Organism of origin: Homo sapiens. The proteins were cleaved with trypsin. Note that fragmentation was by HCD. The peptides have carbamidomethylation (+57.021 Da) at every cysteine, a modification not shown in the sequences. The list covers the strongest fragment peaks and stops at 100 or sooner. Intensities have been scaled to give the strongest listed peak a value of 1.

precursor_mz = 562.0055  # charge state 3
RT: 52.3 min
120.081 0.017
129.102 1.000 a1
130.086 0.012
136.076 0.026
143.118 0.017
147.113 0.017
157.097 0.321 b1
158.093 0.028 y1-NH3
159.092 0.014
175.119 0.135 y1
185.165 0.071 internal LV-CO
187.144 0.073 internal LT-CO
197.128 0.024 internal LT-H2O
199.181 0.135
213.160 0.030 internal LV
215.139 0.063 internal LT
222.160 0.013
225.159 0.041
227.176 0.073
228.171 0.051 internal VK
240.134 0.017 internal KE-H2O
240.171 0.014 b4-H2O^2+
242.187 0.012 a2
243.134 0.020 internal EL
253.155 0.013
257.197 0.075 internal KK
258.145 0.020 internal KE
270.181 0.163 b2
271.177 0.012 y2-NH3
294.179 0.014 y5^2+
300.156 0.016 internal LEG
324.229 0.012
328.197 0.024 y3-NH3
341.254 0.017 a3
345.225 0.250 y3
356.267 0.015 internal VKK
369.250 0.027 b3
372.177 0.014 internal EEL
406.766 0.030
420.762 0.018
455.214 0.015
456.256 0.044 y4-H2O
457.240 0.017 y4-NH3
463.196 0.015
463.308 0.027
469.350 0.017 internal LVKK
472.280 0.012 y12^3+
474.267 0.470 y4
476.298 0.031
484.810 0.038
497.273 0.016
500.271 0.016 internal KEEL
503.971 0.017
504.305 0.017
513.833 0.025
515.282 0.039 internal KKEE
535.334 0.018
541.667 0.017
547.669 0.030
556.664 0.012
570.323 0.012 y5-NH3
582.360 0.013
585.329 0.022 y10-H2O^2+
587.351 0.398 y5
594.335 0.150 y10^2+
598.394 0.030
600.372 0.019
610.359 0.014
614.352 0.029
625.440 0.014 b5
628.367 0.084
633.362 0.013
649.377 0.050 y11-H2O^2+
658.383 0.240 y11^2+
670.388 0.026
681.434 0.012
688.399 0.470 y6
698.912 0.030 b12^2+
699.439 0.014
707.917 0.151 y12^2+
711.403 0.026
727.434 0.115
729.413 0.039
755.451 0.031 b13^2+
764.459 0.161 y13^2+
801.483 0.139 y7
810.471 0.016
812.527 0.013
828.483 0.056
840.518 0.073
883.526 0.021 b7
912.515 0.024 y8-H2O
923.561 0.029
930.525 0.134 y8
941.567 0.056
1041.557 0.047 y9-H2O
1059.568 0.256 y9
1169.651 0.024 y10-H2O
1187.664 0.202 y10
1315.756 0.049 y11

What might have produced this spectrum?
  [+43.0058]-ILVKKEELTLEGIR (confidence 99%)